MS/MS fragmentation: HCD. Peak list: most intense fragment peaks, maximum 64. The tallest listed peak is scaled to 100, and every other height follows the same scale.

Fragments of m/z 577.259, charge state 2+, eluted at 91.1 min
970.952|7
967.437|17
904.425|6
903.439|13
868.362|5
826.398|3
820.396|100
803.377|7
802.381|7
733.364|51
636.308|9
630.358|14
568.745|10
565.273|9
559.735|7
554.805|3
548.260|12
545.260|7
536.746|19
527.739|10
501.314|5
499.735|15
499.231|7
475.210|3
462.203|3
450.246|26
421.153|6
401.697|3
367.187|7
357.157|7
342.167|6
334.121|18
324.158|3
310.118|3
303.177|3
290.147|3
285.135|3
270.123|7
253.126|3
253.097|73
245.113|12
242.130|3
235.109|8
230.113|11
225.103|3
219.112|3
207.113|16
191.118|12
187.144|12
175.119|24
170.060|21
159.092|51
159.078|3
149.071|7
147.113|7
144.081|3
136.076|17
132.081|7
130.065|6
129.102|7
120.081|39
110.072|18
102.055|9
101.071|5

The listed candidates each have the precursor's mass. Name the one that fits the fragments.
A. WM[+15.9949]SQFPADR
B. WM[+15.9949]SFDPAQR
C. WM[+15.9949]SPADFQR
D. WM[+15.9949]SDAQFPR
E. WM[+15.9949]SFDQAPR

Answer: C

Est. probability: 99%
Fragment annotation:
101.071 immonium Q
120.081 immonium F
159.092 immonium W
175.119 y1
270.123 b2-CH4SO
303.177 y2
334.121 b2
357.157 b3-CH4SO
367.187 y6²⁺
401.697 y7-H2O²⁺
421.153 b3
450.246 y3
475.210 y8-H2O²⁺
545.260 precursor-CH4SO²⁺
565.273 y4
568.745 precursor-NH3²⁺
636.308 y5
733.364 y6
802.381 y7-H2O
803.377 y7-NH3
820.396 y7
967.437 y8